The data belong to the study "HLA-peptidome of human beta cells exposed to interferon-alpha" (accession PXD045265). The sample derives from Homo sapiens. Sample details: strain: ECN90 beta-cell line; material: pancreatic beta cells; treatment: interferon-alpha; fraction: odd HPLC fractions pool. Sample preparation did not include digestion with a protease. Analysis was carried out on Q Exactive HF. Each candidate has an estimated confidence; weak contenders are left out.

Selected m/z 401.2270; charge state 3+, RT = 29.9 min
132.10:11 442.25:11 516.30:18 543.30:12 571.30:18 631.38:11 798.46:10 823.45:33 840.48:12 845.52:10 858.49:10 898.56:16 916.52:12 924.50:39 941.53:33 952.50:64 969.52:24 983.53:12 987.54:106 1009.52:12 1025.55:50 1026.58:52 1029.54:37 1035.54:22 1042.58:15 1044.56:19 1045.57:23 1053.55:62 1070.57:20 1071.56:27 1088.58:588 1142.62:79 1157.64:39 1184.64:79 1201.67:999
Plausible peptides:
#1 RERELRETL - probable
Modifications: none
Formula: C49H88N18O17
Bond coverage: 7 of 8
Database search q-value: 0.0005
Species: Homo sapiens
Peak labels:
  132.10 y1
  442.25 b3
  543.30 a4
  571.30 b4
  631.38 y5
  823.45 b6-NH3
  840.48 b6
  916.52 y7
  941.53 a7
  952.50 b7-NH3
  969.52 b7
  1042.58 a8
  1045.57 y8
  1053.55 b8-NH3
  1070.57 b8
  1201.67 prec